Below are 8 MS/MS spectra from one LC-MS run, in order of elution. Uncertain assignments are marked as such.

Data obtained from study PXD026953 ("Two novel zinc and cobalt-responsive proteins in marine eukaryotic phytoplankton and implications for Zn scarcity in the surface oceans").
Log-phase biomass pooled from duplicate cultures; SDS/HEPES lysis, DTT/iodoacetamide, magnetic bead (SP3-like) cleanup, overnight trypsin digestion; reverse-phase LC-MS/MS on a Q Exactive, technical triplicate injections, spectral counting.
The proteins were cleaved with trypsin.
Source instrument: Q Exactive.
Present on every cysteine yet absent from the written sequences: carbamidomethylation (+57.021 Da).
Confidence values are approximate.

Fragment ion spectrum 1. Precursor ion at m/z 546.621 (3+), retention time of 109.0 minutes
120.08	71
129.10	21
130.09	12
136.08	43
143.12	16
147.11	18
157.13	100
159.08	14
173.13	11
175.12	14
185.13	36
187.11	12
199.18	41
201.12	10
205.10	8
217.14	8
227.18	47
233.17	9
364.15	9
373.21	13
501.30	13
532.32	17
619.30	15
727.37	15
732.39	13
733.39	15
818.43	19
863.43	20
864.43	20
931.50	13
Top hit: ALSAFSEITTDKPEK with an M+1 precursor [90%]
PTMs: none; Molecular formula: C72H117N17O26; Backbone bonds with an ion: 6 of 14; Protein match: Large ribosomal subunit protein uL2c (rpl2, A0T0X5); Position in protein: 17-31
Fragment matches:
ion	m/z
a2	157.13
F immonium	120.08
b2	185.13
y1-H2O	129.10
y7	818.43
y1	147.11
internal SA	159.08
y4	501.30
y8	931.50
y3	373.21
y1-NH3	130.09
y3²⁺	187.11
internal LS-CO	173.13
internal LS	201.12
internal FSE	364.15

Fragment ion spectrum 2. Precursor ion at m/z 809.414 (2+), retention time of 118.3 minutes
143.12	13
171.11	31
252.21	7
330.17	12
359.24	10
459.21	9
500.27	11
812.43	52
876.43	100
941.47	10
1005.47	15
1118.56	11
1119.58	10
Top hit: AVLTDLEPGTM[Oxidation]DAIR [20%]; else AVLTDLEP[Oxidation]GTMDAIR [20%]
The fragments leave the site open.
Fragment matches, taking the likeliest candidate:
ion	m/z
y8	876.43
y8-CH4SO	812.43
b2	171.11
y9	1005.47
a2	143.12
internal LTD	330.17
y10	1118.56
b5	500.27
y9-CH4SO	941.47
y3	359.24
internal TDLE	459.21

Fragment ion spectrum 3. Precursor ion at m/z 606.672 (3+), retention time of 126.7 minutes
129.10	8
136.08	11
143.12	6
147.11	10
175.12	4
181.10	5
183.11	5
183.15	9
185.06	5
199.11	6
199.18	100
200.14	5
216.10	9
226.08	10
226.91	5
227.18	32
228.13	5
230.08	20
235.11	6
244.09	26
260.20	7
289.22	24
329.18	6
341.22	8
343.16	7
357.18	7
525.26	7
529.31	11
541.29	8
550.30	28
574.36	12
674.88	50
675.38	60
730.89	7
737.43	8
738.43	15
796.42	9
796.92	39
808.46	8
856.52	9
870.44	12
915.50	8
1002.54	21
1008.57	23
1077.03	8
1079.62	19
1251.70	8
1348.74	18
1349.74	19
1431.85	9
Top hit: IINEPTAASLAYGLDK[Methyl]K [90%]
PTMs: methylation on K16; Molecular formula: C82H136N20O26; Backbone bonds with an ion: 11 of 16
Fragment matches:
ion	m/z
a2	199.18
y13²⁺ M+1	675.38
y13²⁺	674.88
b2	227.18
internal NE	244.09
y2	289.22
y9	1008.57
y10	1079.62
y13 M+1	1349.74
y13	1348.74
y5	574.36
Y immonium	136.08
internal NE-H2O	226.08
y1	147.11
y15²⁺	796.42
internal NE-CO	216.10
y12	1251.70
y6	737.43
y7	808.46
y1-H2O	129.10
b3	341.22
y14-NH3²⁺	730.89
internal INE	357.18
internal AY	235.11
internal PT	199.11
internal PT-H2O	181.10
internal IN-CO	200.14
internal IN	228.13

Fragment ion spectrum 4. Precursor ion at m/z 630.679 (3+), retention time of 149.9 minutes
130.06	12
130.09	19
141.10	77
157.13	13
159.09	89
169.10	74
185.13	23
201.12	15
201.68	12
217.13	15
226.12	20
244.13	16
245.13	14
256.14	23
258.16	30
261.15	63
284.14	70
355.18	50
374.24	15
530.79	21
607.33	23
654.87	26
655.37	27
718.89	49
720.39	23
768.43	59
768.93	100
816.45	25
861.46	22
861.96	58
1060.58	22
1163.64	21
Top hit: APWVEPLRGPNGLD[Methyl]INK [20%]; else APWVE[Methyl]PLRGPNGLDINK [10%]; else APWVEPLR[Methyl]GPNGLDINK [5%]
The fragments leave the site open.
Fragment matches, taking the likeliest candidate:
ion	m/z
y14²⁺ M+1	768.93
W immonium	159.09
a2	141.10
b2	169.10
internal PW	284.14
y2	261.15
y14²⁺	768.43
b3	355.18
y13²⁺	718.89
y6-H2O	655.37
internal PW-CO	256.14
y15²⁺	861.46
y1-NH3	130.09
y2-NH3	244.13
y3	374.24

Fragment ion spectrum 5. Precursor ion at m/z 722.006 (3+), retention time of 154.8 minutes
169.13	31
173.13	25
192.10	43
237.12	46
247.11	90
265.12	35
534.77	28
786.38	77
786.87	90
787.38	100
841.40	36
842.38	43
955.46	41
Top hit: YTMPVPCFNVIN[Deamidated]GGSHAGNK [40%]; else YTMPVPCFNVINGGSHAGN[Deamidated]K [10%]
The fragments leave the site open.
Fragment matches, taking the likeliest candidate:
ion	m/z
y15²⁺ M+1	787.38
b2-H2O	247.11
y15²⁺	786.87
a2	237.12
y9	842.38
y10	955.46
b2	265.12

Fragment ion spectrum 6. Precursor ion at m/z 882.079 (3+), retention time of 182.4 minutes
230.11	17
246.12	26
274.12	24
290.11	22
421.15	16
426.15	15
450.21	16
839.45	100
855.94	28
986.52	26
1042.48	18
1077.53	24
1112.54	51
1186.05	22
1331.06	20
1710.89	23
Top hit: SWM[Oxidation]AAQDQPHEN[Deamidated]FVFPEEVLPR [50%]
Fragment matches:
ion	m/z
y7	839.45
y19²⁺	1112.54
y14²⁺	855.94
y8	986.52
a2	246.12
b2	274.12
y20²⁺	1186.05
internal M[Oxidation]AA	290.11
b3	421.15

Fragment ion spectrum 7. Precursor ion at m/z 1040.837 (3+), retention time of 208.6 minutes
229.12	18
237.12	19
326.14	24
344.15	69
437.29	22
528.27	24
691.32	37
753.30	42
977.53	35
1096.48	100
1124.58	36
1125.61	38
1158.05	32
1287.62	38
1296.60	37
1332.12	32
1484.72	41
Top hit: EVDLAYLAAQTDKFTGADLTEICQSACK with an M+2 precursor [75%]; else EVDLAYLAAQ[Deamidated]TDKFTGADLTEICQSACK with an M+1 precursor [15%]
The 1 Da shift has two readings: isotope or deamidation.
Protein match: Cell division cycle protein 48 (THAPSDRAFT_267952, B8BPW0); Position in protein: 667-694
Fragment matches, taking the likeliest candidate:
ion	m/z
y9	1096.48
b3	344.15
y6	753.30
b6	691.32
y21²⁺	1158.05
b5	528.27
b3-H2O	326.14
b2	229.12

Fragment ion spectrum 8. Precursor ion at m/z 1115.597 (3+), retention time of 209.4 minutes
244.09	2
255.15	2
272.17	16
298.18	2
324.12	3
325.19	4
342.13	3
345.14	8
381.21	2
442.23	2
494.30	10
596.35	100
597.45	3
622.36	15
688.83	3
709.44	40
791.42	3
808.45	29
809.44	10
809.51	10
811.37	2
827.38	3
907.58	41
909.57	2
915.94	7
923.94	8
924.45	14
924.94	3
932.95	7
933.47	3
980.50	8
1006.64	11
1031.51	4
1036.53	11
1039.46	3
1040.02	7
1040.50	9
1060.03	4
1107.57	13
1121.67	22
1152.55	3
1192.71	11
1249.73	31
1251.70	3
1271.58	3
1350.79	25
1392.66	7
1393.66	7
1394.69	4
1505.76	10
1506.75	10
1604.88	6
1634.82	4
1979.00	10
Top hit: LPSPVQWPM[Oxidation]AGNGGLEETLTGADVVVIPAGVPR with an M+1 precursor [60%]; else LPSPVQWPM[Oxidation]AGN[Deamidated]GGLEETLTGADVVVIPAGVPR [25%]
The 1 Da shift has two readings: isotope or deamidation.
Protein match: Malate dehydrogenase (MDH1, B8BQC2); Position in protein: 90-122
Fragment matches, taking the likeliest candidate:
ion	m/z
y6	596.35
y9	907.58
y7	709.44
y13	1249.73
b7	808.45
y14	1350.79
y11	1121.67
y2	272.17
b6	622.36
y10	1006.64
y12	1192.71
b5	494.30
internal TGAD	345.14
internal PVQ	325.19
b7-NH3	791.42
y2-NH3	255.15
b3	298.18
internal GAD	244.09
internal PSPV	381.21